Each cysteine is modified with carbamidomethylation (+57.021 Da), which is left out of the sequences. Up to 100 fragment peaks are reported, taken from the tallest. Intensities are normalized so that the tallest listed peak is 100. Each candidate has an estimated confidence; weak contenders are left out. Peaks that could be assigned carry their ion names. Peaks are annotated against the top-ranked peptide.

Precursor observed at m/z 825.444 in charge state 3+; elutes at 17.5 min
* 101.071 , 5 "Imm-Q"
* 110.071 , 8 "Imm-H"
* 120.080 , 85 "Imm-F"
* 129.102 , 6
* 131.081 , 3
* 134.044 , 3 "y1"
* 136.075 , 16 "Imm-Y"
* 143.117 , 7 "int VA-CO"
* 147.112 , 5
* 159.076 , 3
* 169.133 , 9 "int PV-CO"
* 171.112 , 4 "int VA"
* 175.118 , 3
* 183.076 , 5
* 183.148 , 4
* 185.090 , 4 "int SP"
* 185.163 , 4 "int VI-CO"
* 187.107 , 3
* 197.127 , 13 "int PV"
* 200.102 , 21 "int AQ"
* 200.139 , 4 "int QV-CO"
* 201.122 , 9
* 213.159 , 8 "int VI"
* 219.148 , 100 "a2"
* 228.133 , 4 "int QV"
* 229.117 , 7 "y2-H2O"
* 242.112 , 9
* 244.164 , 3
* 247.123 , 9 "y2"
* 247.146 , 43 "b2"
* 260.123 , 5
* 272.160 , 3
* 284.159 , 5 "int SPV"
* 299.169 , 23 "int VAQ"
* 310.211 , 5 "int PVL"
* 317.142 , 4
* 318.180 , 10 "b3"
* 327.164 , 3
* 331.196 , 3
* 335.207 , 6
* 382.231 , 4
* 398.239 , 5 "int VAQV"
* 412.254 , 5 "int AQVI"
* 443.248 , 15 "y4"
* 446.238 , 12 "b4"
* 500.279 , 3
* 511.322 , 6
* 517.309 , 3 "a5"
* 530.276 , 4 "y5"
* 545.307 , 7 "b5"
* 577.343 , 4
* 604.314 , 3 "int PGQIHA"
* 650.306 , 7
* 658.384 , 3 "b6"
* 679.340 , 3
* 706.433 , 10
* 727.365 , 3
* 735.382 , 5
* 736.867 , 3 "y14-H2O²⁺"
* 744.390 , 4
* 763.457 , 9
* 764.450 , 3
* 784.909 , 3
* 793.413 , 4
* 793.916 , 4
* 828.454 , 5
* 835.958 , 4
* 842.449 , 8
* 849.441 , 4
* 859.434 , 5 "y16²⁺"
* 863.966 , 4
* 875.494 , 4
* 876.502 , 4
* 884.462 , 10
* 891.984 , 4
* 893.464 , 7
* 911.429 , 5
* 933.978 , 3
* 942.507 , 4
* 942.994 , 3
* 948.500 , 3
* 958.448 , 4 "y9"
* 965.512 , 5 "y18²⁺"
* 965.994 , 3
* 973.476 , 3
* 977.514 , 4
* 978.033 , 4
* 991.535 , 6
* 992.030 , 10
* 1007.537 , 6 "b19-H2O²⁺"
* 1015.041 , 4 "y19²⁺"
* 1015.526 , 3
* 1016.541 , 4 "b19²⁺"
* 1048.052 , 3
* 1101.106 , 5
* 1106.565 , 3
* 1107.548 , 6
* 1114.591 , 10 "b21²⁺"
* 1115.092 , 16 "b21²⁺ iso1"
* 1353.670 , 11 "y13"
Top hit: FVAQVIVLNHPGQIHAGYSPVLD
How sure: very strong, 99%
Backbone bonds with an ion: 12 of 22 | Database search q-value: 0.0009 | Neutral mass: 2473.310 Da | Cleavage: one end was not made by the enzyme | Order not fixed by the main ion series: F1-V2, L8-H10, P11-I14, H15-Y18, P20-V21

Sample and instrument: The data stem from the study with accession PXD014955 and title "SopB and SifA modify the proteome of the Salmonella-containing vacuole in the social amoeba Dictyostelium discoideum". The study covers Dictyostelium discoideum and Salmonella enterica subsp. enterica serovar Typhimurium str. 14028S. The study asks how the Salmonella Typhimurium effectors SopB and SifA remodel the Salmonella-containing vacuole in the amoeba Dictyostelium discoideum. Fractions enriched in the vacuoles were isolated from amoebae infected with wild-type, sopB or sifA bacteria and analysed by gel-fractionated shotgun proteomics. Experimental condition: fraction: gel slice 6. Proteolysis: trypsin. Measured on Q Exactive (HCD).